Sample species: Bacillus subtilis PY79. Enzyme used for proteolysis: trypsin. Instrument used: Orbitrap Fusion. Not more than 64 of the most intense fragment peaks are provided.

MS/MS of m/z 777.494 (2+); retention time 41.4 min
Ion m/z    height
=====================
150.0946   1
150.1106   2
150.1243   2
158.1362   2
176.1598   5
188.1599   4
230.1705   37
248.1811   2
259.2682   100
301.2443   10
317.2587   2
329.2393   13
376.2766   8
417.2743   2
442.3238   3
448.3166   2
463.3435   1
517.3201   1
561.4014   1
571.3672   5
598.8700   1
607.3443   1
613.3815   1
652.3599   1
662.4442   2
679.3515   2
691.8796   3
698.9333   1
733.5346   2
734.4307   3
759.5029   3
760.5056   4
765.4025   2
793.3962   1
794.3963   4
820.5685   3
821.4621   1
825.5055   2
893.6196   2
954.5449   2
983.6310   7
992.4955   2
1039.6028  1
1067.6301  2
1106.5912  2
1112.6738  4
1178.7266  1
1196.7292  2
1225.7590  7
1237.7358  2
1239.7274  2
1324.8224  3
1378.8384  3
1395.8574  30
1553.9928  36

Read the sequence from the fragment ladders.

The precursor is at m/z 777.494, its charge is 2+, and its neutral mass is 1552.973 Da.

y series | from C-terminus | start H2O + H+ (19.018):
y1 376.2766: +357.2588 = K(+229.16)
y2 733.5346: +357.2580 = K(+229.16)
y3 820.5685: +87.0339 = S
y4 983.6310: +163.0625 = Y
y5 1112.6738: +129.0428 = E
y6 1225.7590: +113.0852 = L/I
The gap from the last y ion to the whole peptide (MH+) is 328.22, which corresponds to V with the terminal +229.16

b series | from N-terminus | start H+ (1.007):
b1 329.2393: +328.2320 = V with the terminal +229.16
b2 442.3238: +113.0845 = L/I
b3 571.3672: +129.0434 = E
b4 734.4307: +163.0635 = Y
b5 821.4621: +87.0314 = S
b6 1178.7266: +357.2645 = K(+229.16)
Mass difference, last b ion to MH+ minus H2O: 357.24 = K(+229.16)

Peptide matched to the spectrum: [TMT6plex]-VIEYSK[TMT6plex]K[TMT6plex], computed mass 1552.980 Da. Telling L from I takes more than these masses.

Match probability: 99%
Fragment matches: 230.1705 (tag ion) | 1553.9928 (parent+) | 329.2393 (b1+) | 301.2443 (a1+) | 376.2766 (y1+) | 1225.7590 (y6+) | 983.6310 (y4+) | 571.3672 (b3+) | 1112.6738 (y5+) | 442.3238 (b2+) | 820.5685 (y3+) | 734.4307 (b4+) | 733.5346 (y2+) | 1178.7266 (b6+) | 821.4621 (b5+) | 613.3815 (y6++)